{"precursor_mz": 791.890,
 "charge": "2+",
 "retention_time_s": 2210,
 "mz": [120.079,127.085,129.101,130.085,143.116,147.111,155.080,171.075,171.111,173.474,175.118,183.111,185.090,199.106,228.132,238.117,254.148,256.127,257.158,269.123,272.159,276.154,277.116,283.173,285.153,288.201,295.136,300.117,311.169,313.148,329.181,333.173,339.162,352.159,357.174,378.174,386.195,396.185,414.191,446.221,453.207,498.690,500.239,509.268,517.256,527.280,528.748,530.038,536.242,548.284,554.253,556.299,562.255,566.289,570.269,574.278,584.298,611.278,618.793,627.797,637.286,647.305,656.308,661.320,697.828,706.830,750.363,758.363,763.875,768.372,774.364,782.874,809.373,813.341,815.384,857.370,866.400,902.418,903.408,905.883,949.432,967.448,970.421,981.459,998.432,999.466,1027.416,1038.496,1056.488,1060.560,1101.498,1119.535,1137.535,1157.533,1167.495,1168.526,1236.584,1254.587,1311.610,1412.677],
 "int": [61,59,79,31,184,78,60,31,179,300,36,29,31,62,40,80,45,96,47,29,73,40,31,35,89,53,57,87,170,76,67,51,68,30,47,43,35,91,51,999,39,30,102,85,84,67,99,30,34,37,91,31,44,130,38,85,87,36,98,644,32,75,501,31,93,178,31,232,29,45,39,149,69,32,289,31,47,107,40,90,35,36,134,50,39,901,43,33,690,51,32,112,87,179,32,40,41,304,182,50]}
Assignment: GLTGPTGPSGPSGAP(ox)GEK 90%
Molecular formula: C66H107N19O26
Calculated monoisotopic mass: 1581.7635 Da
Share of listed intensity explained: 78%
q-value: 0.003
Order not fixed by the main ion series: G1-L2, P11-S12
Ions assigned:
ion	m/z
y1	147.111
y2	276.154
y3	333.173
y4	446.221
y5	517.256
y6	574.278
y8	758.363
y9	815.384
y10	902.418
y11	999.466
y11^2	500.239
y12	1056.488
y12^2	528.748
y13	1157.533
y14	1254.587
y14^2	627.797
y15	1311.610
y15^2	656.308
y16^2	706.830
b2	171.111
b3	272.159
b4	329.181
b6	527.280
b7	584.298
b14	1137.535
y1-H2O	129.101
y1-NH3	130.085
y11-H2O	981.459
y13-H2O^2	570.269
y14-H2O	1236.584
y14-H2O^2	618.793
y15-H2O^2	647.305
y16-H2O^2	697.828
b3-H2O	254.148
b4-H2O	311.169
b6-H2O	509.268
b7-H2O	566.289
b9-H2O	750.363
b14-H2O	1119.535
a2	143.116
precursor-H2O^2	782.874
int(GP-CO)	127.085
int(GP)	155.080
int(P(ox)G)	171.075
int(PS)	185.090
int(PT)	199.106
int(TGP-H2O)	238.117
int(TGP)	256.127
int(P(ox)GE)	300.117
int(GPTG)	313.148
int(PSGP)	339.162
int(TGPT)	357.174

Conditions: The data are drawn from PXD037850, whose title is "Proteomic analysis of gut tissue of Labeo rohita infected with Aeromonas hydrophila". The sample was taken from Labeo rohita. Recorded for this sample: material: intestine tissue; treatment: vehicle (PBS injection); time: 48 hours post infection. Protein cleavage by trypsin. Setup: Orbitrap Fusion, HCD.